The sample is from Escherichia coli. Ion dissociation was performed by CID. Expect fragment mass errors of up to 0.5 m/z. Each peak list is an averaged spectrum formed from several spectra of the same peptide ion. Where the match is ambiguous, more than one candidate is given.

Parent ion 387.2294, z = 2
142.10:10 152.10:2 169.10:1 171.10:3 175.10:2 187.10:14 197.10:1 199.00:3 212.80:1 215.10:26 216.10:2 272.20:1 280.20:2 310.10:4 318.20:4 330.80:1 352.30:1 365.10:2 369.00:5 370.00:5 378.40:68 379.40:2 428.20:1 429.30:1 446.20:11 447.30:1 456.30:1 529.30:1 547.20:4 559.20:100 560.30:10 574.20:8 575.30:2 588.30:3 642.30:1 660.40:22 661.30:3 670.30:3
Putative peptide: ITLQNGK, probability 98%
Molecular formula: C33H60N10O11
Theoretical neutral mass: 772.4443 Da
Bonds covered: 4 of 6
Protein: Isocitrate dehydrogenase [NADP] (icd, P08200)
Protein's organism: Escherichia coli
Order taken from the database: N5-K7
Annotated peaks: 559.20 is y5+, 378.40 is precursor-H2O++, 215.10 is b2+, 660.40 is y6+, 187.10 is a2+ or y2-NH3+, 446.20 is y4+, 560.30 is y5+ M+1, 318.20 is y3+, 310.10 is b3-H2O+, 661.30 is y6+ M+1, 280.20 is y5++, 447.30 is y4+ M+1